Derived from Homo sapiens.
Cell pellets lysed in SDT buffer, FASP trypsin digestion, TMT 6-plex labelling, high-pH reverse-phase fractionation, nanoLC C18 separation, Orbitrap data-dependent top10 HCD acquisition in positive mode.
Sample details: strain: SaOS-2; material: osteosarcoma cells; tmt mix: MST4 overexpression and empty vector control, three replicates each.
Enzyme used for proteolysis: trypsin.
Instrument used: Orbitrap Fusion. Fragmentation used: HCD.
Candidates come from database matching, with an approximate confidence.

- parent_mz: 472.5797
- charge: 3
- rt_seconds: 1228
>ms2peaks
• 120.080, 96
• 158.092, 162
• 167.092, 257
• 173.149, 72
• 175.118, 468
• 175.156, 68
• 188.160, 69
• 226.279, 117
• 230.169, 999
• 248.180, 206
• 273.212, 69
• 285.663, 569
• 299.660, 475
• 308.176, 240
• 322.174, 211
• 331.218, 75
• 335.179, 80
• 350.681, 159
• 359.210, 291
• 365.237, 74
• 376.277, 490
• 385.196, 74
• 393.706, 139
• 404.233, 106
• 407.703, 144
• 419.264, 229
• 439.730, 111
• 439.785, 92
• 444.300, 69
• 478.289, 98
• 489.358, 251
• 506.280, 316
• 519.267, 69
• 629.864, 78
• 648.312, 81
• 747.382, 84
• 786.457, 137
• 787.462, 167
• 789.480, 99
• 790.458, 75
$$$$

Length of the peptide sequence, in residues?
Number of residues: 10.

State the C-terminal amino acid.
Arginine, i.e. R.

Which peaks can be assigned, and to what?
y1 +R = 175.118 | y4 +LAC[+57.0215] = 519.267 | y5 +E = 648.312 | y6 +V = 747.382 | b2 +[+229.1629]-SS = 404.233 | b3++ +H[+57.0215] = 299.660 | b4++ +A = 335.179 | y1-NH3 = 158.092 | whole tag = 230.169

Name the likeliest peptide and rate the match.
[+229.1629]-SSH[+57.0215]AVELAC[+57.0215]R
Conf.: 90%
Runners-up: none close

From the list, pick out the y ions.
y1, y4, y5 and y6.